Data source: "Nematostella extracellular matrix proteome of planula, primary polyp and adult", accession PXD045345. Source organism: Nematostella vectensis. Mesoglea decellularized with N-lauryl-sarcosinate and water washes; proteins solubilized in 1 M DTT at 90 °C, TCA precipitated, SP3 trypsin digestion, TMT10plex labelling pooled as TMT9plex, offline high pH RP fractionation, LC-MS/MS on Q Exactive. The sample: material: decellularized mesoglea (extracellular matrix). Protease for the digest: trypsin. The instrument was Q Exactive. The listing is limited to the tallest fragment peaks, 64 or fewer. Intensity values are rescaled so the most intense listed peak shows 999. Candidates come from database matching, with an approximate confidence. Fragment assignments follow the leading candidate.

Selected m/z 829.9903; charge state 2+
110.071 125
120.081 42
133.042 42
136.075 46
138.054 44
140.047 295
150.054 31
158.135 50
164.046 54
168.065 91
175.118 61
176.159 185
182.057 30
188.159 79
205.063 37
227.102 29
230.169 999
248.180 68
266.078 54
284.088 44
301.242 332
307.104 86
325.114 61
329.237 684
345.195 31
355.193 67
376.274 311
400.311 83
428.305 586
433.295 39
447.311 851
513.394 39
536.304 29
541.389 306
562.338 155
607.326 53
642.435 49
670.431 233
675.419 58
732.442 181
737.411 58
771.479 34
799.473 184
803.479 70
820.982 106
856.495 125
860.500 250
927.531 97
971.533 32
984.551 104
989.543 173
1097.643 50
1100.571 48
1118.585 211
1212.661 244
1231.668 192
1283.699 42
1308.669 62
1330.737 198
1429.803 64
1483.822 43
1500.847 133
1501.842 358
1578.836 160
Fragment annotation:
mz,ion
376.274,y1
447.311,y2
562.338,y3
675.419,y4
732.442,y5
803.479,y6
860.500,y7
989.543,y8
1118.585,y9
1231.668,y10
1330.737,y11
329.237,b1
428.305,b2
541.389,b3
670.431,b4
799.473,b5
856.495,b6
927.531,b7
984.551,b8
1097.643,b9
1212.661,b10
1283.699,b11
971.533,y8-H2O
1100.571,y9-H2O
301.242,a1
400.311,a2
513.394,a3
642.435,a4
771.479,a5
820.982,prec-H2O++
230.169,intact tag
Candidate: [+229.1629]-VVIEEGAGLDAK[+229.1629] (99%)
Modified residues: a TMT 6/10/11-plex tag on the N-terminus and a TMT 6/10/11-plex tag on K12 | Calculated mass: 1657.9656 Da | Precursor mass error: +0.3 ppm | Matched intensity: 73% | Precursor neutral mass: 1657.966 Da | Order not shown by the fragments: none